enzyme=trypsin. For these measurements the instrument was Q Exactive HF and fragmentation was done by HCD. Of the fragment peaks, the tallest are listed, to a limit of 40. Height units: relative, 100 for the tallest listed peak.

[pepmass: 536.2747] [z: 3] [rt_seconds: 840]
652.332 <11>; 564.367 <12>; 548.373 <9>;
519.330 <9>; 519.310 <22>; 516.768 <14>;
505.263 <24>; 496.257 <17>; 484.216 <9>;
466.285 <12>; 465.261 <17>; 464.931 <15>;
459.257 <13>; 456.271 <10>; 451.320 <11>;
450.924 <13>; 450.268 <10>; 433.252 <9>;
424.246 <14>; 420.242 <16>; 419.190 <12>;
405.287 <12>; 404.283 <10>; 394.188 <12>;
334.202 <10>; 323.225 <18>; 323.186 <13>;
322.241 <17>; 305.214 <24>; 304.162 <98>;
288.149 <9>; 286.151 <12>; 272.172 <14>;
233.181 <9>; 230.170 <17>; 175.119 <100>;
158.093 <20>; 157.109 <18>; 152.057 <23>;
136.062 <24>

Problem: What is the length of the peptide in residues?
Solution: Residues: 10.

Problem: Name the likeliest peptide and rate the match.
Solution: (tmtpro)-RTEEPDRDER
ID confidence: 99%
Other contenders: none

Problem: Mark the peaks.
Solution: y1 +R = 175.119, y2 +E = 304.162, y3 +D = 419.190, y4 2+ +R = 288.149, y6 2+ +PD = 394.188, b5 2+ = 459.257, b6 2+ +D = 516.768, b8 2+ +RD = 652.332, y1-H2O = 157.109, y1-NH3 = 158.093, y2-H2O = 286.151, int PDRD = 484.216, whole tag = 305.214

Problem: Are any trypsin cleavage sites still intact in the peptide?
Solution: 2 missed: after R1 and R7.

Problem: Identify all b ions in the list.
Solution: b5, b6 and b8.